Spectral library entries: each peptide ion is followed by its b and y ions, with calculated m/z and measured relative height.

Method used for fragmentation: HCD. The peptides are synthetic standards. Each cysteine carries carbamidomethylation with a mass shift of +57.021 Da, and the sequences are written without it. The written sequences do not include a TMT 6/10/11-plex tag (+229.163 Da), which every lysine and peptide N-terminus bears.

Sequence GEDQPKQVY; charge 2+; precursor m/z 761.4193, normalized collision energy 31
(287.192 | 5) = b1
(416.234 | 12) = b2
(531.261 | 100) = b3
(557.319 | 24) = b6^2
(621.348 | 89) = b7^2
(659.320 | 38) = b4
(670.882 | 70) = b8^2
(756.373 | 3) = b5
(766.466 | 6) = y4
(863.519 | 49) = y5
(991.577 | 45) = y6
(1106.604 | 10) = y7
(1235.647 | 4) = y8

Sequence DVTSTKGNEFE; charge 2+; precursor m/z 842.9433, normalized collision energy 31
(148.060 | 2) = y1
(295.129 | 2) = y2
(345.197 | 43) = b1
(444.266 | 26) = b2
(545.313 | 16) = b3
(545.829 | 33) = b6^2
(574.340 | 13) = b7^2
(631.361 | 26) = b8^2
(632.345 | 8) = b4
(695.883 | 100) = b9^2
(733.393 | 5) = b5
(769.417 | 61) = b10^2
(952.494 | 6) = y6
(1053.541 | 6) = y7
(1140.573 | 8) = y8
(1241.621 | 9) = y9
(1340.690 | 6) = y10

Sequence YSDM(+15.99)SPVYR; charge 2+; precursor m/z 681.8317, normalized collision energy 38
(175.119 | 92) = y1
(338.182 | 16) = y2
(393.234 | 32) = b1
(480.266 | 13) = b2
(534.303 | 48) = y4
(595.292 | 100) = b3
(621.336 | 22) = y5
(742.328 | 7) = b4
(768.371 | 15) = y6
(829.360 | 21) = b5
(970.430 | 8) = y8
(1025.481 | 8) = b7

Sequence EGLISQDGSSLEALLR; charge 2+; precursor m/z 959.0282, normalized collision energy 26
(175.119 | 22) = y1
(359.213 | 22) = b1
(416.234 | 6) = b2
(472.324 | 33) = y4
(529.318 | 28) = b3
(642.402 | 44) = b4
(729.434 | 11) = b5
(857.493 | 11) = b6
(945.536 | 100) = y9
(972.520 | 89) = b7
(1060.563 | 11) = y10
(1188.622 | 11) = y11
(1275.654 | 39) = y12
(1388.738 | 17) = y13
(1445.732 | 17) = b12
(1558.844 | 17) = y15
(1742.937 | 6) = b15

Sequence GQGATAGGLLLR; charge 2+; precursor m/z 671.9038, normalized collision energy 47
(175.119 | 100) = y1
(287.192 | 28) = b1
(288.203 | 11) = y2
(401.287 | 5) = y3
(415.250 | 16) = b2
(472.272 | 15) = b3
(514.371 | 2) = y4
(543.309 | 17) = b4
(571.393 | 2) = y5
(628.414 | 4) = y6
(644.357 | 17) = b5
(699.451 | 4) = y7
(715.394 | 7) = b6
(772.415 | 11) = b7
(800.499 | 3) = y8
(829.437 | 37) = b8
(871.536 | 2) = y9
(928.557 | 4) = y10
(942.521 | 9) = b9
(1055.605 | 1) = b10
(1056.616 | 2) = y11
(1168.689 | 2) = b11

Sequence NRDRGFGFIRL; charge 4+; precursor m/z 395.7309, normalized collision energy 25
(132.102 | 15) = y1
(250.661 | 11) = b2^2
(257.819 | 9) = b4^3
(274.681 | 16) = y4^2
(276.826 | 11) = b5^3
(288.203 | 36) = y2
(308.174 | 23) = b3^2
(344.213 | 5) = b1
(344.856 | 15) = b7^3
(393.879 | 28) = b8^3
(401.287 | 100) = y3
(431.574 | 19) = b9^3
(483.288 | 15) = y8^2
(488.270 | 8) = b6^2
(540.801 | 20) = y9^2
(548.355 | 26) = y4
(590.315 | 15) = b8^2
(605.377 | 27) = y5

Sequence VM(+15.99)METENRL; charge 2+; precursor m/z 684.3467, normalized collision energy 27
(329.239 | 33) = b1
(402.246 | 100) = y3
(618.799 | 33) = b8^2
(632.336 | 33) = y5
(966.447 | 33) = b6

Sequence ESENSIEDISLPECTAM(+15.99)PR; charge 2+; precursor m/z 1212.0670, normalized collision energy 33
(272.172 | 28) = y2
(359.213 | 44) = b1
(446.245 | 17) = b2
(575.287 | 33) = b3
(689.330 | 28) = b4
(751.323 | 11) = y6
(776.362 | 39) = b5
(889.446 | 33) = b6
(977.418 | 44) = y8
(1018.489 | 28) = b7
(1090.502 | 6) = y9
(1133.516 | 100) = b8
(1177.534 | 17) = y10
(1246.600 | 33) = b9
(1290.618 | 22) = y11
(1333.632 | 22) = b10
(1405.645 | 6) = y12
(1446.716 | 28) = b11